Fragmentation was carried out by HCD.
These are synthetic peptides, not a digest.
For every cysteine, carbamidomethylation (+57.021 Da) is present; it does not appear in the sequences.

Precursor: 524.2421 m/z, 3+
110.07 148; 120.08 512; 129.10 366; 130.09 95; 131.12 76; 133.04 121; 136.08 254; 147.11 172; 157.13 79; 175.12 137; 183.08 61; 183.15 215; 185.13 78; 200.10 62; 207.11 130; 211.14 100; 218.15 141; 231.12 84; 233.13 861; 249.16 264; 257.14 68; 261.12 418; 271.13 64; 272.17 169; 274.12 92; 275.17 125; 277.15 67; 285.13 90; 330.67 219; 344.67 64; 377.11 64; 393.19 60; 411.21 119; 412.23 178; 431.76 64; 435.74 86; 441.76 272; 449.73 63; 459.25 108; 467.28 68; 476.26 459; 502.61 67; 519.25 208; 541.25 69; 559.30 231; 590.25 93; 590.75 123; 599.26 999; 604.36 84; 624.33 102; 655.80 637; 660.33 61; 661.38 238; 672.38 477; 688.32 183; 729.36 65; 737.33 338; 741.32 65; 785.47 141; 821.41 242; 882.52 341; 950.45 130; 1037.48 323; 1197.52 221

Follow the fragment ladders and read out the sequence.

The precursor is at m/z 524.2421, its charge is 3+, and its neutral mass is 1569.704 Da.

y ladder from the C-terminus, baseline water + proton = 19.018:
y1 175.12: +156.10 = R
y2 272.17: +97.05 = P
y4 476.26: +204.09 = tentatively F + G, order unknown
y5 604.36: +128.10 = K
y6 661.38: +57.02 = G
y7 821.41: +160.03 = C(+57.02)
y8 950.45: +129.04 = E
y9 1037.48: +87.03 = S
y10 1197.52: +160.04 = C(+57.02)
Step from the last y ion to MH+: 373.19 = an unresolved gap

The steps fix [gap 373.19]CSECGK[gap 204.09]PR, where a mass stands for residues that they leave open.

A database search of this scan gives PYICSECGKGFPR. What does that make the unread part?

Gap 373.19 -> PYI (373.200)
Gap 204.09 -> GF (204.090)
Calculated mass 1569.707 Da; observed 1569.704 Da.

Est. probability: 0.99
Fragment ions: {"Imm-F": 120.08, "Imm-C(cam)": 133.04, "Imm-Y": 136.08, "y_1": 175.12, "a_2": 233.13, "internal YI-CO": 249.16, "b_2": 261.12, "y_2": 272.17, "internal IC": 274.12, "internal YI": 277.15, "internal CSE": 377.11, "y_7++": 411.21, "y_4": 476.26, "y_9++": 519.25, "y_10-H2O++": 590.25, "y_10-NH3++": 590.75, "y_10++": 599.26, "y_5": 604.36, "y_11++": 655.80, "y_6": 661.38, "y_12++": 737.33, "y_7": 821.41, "y_8": 950.45, "y_9": 1037.48, "y_10": 1197.52}